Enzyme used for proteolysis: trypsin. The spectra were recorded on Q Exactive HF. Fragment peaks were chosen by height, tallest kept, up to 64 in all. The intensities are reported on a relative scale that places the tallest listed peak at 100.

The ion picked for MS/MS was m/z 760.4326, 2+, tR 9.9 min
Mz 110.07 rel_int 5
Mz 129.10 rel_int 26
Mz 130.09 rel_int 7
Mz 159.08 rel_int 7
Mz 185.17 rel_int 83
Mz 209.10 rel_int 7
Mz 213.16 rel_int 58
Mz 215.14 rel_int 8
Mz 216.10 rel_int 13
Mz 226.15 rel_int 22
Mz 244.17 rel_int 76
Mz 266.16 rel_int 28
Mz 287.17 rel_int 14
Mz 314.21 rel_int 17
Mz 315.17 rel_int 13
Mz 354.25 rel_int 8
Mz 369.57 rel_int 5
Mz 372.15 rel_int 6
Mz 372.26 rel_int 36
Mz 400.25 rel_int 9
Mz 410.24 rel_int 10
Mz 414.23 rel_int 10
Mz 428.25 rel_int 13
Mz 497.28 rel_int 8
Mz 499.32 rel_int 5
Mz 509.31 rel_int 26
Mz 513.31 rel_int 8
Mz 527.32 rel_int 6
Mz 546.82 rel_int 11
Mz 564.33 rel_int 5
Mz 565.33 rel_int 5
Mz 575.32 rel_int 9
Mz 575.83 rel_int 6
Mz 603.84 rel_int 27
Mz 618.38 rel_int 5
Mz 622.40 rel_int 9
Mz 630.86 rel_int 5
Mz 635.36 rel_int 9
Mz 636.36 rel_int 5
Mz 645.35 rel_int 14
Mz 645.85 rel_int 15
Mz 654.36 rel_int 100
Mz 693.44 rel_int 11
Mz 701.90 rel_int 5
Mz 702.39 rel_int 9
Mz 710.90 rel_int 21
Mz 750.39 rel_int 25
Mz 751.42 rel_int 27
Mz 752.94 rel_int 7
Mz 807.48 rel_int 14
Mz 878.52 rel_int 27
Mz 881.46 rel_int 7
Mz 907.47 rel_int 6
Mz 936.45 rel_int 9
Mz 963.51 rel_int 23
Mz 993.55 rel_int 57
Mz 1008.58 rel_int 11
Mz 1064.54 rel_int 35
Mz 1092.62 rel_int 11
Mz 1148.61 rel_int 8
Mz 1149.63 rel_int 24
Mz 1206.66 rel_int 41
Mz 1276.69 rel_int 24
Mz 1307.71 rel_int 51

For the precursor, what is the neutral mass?
By the relation M = (m/z − 1.00728) × 2, M is 1518.851 Da.

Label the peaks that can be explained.
244.17  y2
372.26  y3
509.31  y4
622.40  y5
693.44  y6
807.48  y7
878.52  y8
993.55  y9
497.28  y9++
1092.62  y10
546.82  y10++
1149.63  y11
575.32  y11++
1206.66  y12
603.84  y12++
1307.71  y13
654.36  y13++
710.90  y14++
213.16  b2
314.21  b3
428.25  b5
527.32  b6
1148.61  b12
1276.69  b13
129.10  y1-H2O
130.09  y1-NH3
226.15  y2-H2O
354.25  y3-H2O
645.35  y13-H2O++
645.85  y13-NH3++
701.90  y14-H2O++
702.39  y14-NH3++
410.24  b5-H2O
185.17  a2
400.25  a5
499.32  a6
751.42  precursor-H2O++
159.08  internal TG
215.14  internal LT
216.10  internal TGG
266.16  internal HK
315.17  internal TGGV
372.15  internal DANA
110.07  immonium H

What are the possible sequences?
{"VLTGGVDANALHKPK": 0.99}

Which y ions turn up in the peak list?
y2, y3, y4, y5, y6, y7, y8, y9, y10, y11, y12, y13 and y14.

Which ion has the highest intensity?
Ion y13++ is the peak at m/z 654.36: the last 13 residues (TGGVDANALHKPK), charge 2+.